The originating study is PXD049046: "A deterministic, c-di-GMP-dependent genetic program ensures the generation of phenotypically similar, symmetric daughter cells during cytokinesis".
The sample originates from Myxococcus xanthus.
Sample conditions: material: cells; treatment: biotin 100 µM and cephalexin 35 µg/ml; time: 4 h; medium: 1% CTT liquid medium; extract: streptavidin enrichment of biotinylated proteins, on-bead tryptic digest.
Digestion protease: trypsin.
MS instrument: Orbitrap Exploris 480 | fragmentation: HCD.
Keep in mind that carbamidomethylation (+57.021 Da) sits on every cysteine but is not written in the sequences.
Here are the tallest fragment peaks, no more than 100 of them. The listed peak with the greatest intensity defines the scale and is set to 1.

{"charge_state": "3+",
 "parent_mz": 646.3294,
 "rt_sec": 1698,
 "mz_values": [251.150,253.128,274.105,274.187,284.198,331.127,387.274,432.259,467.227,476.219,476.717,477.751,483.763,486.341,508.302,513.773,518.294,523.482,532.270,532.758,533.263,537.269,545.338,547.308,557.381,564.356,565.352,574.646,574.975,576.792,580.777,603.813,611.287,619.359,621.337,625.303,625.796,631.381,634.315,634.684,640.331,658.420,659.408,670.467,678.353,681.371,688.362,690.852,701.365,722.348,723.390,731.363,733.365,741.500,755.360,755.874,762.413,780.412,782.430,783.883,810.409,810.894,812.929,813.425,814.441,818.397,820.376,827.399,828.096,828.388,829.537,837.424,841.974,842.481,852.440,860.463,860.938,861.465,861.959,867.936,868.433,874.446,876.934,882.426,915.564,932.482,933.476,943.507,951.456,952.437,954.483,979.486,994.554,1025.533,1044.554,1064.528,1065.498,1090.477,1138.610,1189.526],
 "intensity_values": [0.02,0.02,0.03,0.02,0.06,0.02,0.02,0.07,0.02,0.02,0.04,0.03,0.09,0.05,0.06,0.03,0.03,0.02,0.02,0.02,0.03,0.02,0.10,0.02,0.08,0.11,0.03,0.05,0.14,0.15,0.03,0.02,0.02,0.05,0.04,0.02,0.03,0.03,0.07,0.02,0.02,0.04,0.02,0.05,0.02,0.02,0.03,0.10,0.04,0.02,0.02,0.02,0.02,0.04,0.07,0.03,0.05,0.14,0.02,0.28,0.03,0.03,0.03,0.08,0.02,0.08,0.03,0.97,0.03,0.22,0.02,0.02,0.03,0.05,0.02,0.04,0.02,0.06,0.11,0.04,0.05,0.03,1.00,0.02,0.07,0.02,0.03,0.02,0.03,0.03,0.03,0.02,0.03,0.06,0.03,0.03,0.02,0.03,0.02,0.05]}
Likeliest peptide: AIVSGELDADRMDYLLR
Assignment confidence: 0.99
Close rivals: none close
Modified residues: none
Formula: C83H137N23O28S
Calculated monoisotopic mass: 1935.9724 Da
Intensity explained: 51%
Observed mass: 1935.966 Da
Annotation:
274.105,int SGE
284.198,b3
483.763,y7²⁺
532.270,y8-H2O²⁺
532.758,y8-NH3²⁺
564.356,y4
576.792,y9²⁺
625.303,y10-H2O²⁺
625.796,y10-NH3²⁺
634.315,y10²⁺
640.331,p-H2O³⁺
690.852,y11²⁺
783.883,y13²⁺
810.409,y6
818.397,y14-H2O²⁺
827.399,y14²⁺
867.936,y15-H2O²⁺
868.433,y15-H2O²⁺ iso1
876.934,y15²⁺
933.476,y16²⁺
1064.528,y8-NH3